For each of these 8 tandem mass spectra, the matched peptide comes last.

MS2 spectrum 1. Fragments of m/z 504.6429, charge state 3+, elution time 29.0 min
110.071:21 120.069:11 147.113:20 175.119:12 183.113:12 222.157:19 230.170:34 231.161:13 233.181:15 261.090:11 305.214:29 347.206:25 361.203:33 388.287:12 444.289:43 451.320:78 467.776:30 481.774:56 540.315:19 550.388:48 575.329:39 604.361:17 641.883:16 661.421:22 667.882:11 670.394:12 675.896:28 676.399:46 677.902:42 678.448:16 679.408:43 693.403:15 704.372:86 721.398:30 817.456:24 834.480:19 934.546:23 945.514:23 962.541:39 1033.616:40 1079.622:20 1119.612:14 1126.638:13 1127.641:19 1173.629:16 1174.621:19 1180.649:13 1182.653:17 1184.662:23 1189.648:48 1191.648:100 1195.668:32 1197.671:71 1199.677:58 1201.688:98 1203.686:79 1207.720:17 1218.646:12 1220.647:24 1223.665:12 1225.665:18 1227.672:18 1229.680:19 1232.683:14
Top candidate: [TMTpro]-RMEIQVK[TMTpro]
How sure: confident
Matched intensity: 31%
Organism: Homo sapiens
Precursor neutral mass: 1510.907 Da
Assignments: y1 = 451.32, y2 = 550.39, y3 = 678.45, b1(2+) = 231.16, b3 = 721.40, b3(2+) = 361.20, b4 = 834.48, b5 = 962.54, b5(2+) = 481.77, y3-17 = 661.42, b2-17 = 575.33, b3-17 = 704.37, b4-17 = 817.46, b5-17 = 945.51, a3 = 693.40, a5 = 934.55, cleaved tag = 305.21

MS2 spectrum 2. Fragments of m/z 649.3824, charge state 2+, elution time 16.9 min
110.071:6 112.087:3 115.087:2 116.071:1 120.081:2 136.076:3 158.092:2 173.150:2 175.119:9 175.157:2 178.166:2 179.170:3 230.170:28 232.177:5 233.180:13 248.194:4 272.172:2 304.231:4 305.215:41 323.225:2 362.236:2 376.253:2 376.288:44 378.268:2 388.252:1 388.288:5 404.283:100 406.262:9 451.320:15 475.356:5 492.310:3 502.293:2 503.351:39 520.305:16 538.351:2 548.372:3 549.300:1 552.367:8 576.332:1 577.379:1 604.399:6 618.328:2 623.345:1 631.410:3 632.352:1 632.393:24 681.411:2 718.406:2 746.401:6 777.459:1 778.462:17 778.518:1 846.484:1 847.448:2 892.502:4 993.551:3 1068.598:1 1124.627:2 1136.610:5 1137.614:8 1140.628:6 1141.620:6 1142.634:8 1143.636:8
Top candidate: [TMTpro]-AGSPETK[TMTpro]
How sure: probable
Matched intensity: 22%
Organism: Homo sapiens
Precursor neutral mass: 1296.750 Da
Assignments: y1 = 451.32, y2 = 552.37, y3 = 681.41, y4 = 778.46, b1 = 376.25, b3 = 520.31, b5 = 746.40, b6 = 847.45, b3-18 = 502.29, a3 = 492.31, a5 = 718.41, cleaved tag = 305.22

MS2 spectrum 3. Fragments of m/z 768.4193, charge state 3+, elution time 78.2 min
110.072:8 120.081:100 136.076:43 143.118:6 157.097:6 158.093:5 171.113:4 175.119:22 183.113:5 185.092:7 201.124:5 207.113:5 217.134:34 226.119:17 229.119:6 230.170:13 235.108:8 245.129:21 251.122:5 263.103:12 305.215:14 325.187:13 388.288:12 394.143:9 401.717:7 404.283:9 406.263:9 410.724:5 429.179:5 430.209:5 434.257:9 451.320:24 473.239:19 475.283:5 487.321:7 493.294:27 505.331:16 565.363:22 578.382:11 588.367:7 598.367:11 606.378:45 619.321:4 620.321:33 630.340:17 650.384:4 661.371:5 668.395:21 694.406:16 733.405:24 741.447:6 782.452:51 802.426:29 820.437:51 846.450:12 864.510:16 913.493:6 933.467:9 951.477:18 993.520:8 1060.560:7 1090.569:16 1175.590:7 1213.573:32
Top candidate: [TMTpro]-EADLSMFDLIGLENK[TMTpro]
How sure: confident
Matched intensity: 41%
Organism: Homo sapiens
Precursor neutral mass: 2302.236 Da
Assignments: y1 = 451.32, y2 = 565.36, y3 = 694.41, y5 = 864.51, b1 = 434.26, b3 = 620.32, b4 = 733.41, b5 = 820.44, b6 = 951.48, b8 = 1213.57, b5-18 = 802.43, b6-18 = 933.47, a1 = 406.26, MFD internal = 394.14, imm(F) = 120.08, cleaved tag = 305.22

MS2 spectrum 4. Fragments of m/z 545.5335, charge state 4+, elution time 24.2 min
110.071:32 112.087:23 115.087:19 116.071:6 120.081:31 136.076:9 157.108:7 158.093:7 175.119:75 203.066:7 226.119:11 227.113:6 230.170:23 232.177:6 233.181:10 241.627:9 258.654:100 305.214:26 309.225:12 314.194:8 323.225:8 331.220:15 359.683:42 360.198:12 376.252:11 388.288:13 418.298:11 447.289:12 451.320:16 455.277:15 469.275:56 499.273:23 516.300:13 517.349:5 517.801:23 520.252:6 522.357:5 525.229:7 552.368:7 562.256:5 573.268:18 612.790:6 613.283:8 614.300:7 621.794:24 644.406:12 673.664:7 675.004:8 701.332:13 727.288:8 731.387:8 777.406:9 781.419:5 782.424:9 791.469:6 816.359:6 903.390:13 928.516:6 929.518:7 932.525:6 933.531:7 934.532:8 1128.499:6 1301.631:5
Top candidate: [TMTpro]-LSRFEPPQSDSDGQRR
How sure: probable
Matched intensity: 65%
Organism: Homo sapiens
Precursor neutral mass: 2178.105 Da
Assignments: y1 = 175.12, y2 = 331.22, y4 = 516.30, y4(2+) = 258.65, y6(2+) = 359.68, y10(2+) = 573.27, y11(2+) = 621.79, b1 = 418.30, b5(2+) = 469.28, b6(2+) = 517.80, b10(2+) = 731.39, y1-18 = 157.11, y1-17 = 158.09, y2-17 = 314.19, y4-17 = 499.27, y5-17 = 614.30, y6-17 = 701.33, y7-17 = 816.36, y8-17 = 903.39, y10-17 = 1128.50, y11-18(2+) = 612.79, y11-17(2+) = 613.28, b3-17 = 644.41, b4-17 = 791.47, SD internal = 203.07, PQ internal = 226.12, SRFE internal = 520.25, PPQSD internal = 525.23, imm(R-17) = 112.09, imm(F) = 120.08, cleaved tag = 305.21

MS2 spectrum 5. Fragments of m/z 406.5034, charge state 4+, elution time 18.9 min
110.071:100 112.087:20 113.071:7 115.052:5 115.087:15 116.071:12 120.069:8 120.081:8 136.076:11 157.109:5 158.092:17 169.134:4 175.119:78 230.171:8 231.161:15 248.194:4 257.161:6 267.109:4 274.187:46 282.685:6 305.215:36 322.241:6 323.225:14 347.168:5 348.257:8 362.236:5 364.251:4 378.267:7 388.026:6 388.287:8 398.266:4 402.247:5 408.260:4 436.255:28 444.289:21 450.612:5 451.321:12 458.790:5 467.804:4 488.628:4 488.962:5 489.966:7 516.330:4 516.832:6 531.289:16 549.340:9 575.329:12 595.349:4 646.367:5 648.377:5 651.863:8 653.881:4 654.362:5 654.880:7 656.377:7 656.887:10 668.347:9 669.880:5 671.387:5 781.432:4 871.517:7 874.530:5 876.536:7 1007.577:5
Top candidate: [TMTpro]-RMPVK[TMTpro]EVR
How sure: confident
Matched intensity: 35%
Organism: Homo sapiens
Precursor neutral mass: 1621.984 Da
Assignments: y1 = 175.12, y2 = 274.19, y5(2+) = 467.80, y6(2+) = 516.33, b1(2+) = 231.16, b6(3+) = 450.61, y1-18 = 157.11, y1-17 = 158.09, y2-17 = 257.16, b2-17 = 575.33, parent-17(4+) = 402.25, imm(R-17) = 112.09, cleaved tag = 305.22

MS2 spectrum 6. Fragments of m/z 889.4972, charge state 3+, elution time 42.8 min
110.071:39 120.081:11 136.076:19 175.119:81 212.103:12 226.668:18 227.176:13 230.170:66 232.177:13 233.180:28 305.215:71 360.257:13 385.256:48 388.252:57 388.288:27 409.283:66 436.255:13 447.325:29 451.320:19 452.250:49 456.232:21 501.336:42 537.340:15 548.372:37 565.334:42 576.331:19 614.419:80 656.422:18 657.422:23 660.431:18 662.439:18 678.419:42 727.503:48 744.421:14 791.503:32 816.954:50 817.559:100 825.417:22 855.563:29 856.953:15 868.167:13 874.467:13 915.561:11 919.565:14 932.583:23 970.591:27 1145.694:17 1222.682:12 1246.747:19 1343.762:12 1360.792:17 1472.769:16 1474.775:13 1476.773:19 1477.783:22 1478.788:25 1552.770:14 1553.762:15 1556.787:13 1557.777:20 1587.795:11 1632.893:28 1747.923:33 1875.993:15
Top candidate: [TMTpro]-M[Oxidation]ILIQDGSQNTNVDK[TMTpro]PLR
How sure: confident
Matched intensity: 58%
Organism: Homo sapiens
Precursor neutral mass: 2665.470 Da
Assignments: y1 = 175.12, y3 = 385.26, y4 = 817.56, y4(2+) = 409.28, y5 = 932.58, y7 = 1145.69, y8 = 1246.75, y9 = 1360.79, y12 = 1632.89, y12(2+) = 816.95, y13 = 1747.92, y13(2+) = 874.47, y14 = 1875.99, b1 = 452.25, b2 = 565.33, b3 = 678.42, b4 = 791.50, b5 = 919.57, y5-17 = 915.56, y9-17 = 1343.76, b2-64 = 501.34, b3-64 = 614.42, b4-64 = 727.50, b5-64 = 855.56, b6-64 = 970.59, a2 = 537.34, parent-64(3+) = 868.17, IL internal = 227.18, cleaved tag = 305.22

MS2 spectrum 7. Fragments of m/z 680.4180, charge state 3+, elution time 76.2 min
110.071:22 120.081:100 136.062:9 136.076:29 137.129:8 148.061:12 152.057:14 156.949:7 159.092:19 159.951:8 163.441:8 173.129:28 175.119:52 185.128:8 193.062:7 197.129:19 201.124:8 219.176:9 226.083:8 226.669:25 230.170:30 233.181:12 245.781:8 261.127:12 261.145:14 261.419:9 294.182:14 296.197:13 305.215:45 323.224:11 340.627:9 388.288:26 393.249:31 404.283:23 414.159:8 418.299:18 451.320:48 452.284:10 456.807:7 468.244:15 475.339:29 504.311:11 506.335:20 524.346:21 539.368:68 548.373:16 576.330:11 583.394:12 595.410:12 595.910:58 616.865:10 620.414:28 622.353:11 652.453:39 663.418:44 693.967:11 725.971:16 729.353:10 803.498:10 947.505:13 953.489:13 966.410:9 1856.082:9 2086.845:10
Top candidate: [TMTpro]-VLK[TMTpro]QLLM[Oxidation]LQSLE
How sure: confident
Matched intensity: 24%
Organism: Homo sapiens
Precursor neutral mass: 2038.232 Da
Assignments: y1 = 148.06, y2 = 261.15, b1 = 404.28, b3(2+) = 475.34, b4(2+) = 539.37, b5(2+) = 595.91, b6(2+) = 652.45, b7(2+) = 725.97, cleaved tag = 305.22

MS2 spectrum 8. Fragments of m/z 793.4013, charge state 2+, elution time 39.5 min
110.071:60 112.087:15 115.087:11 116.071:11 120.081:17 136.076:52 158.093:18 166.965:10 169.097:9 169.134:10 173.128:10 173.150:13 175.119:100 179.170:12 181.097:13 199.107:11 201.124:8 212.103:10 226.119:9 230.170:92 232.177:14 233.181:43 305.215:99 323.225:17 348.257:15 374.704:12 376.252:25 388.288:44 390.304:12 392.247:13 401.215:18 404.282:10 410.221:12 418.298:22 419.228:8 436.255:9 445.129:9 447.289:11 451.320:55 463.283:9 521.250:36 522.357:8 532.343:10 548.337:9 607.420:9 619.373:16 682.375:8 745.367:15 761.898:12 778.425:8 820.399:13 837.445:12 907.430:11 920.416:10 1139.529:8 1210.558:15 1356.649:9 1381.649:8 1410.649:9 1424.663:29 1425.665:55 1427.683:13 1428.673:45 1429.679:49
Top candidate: [TMTpro]-AATMSAVEAATCR
How sure: confident
Matched intensity: 28%
Organism: Homo sapiens
Precursor neutral mass: 1584.788 Da
Assignments: y1 = 175.12, y5 = 521.25, y8 = 820.40, y9 = 907.43, y11 = 1139.53, y12 = 1210.56, b1 = 376.25, b2 = 447.29, b3 = 548.34, b6 = 837.45, y1-17 = 158.09, a1 = 348.26, imm(R-17) = 112.09, cleaved tag = 305.22

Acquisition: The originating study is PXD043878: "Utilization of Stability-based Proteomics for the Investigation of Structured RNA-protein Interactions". This sample is of Homo sapiens origin. Sample details: strain: LNCaP; material: nuclear lysate. Cleavage enzyme: trypsin. Note that the data were acquired on Orbitrap Exploris 480 with HCD fragmentation.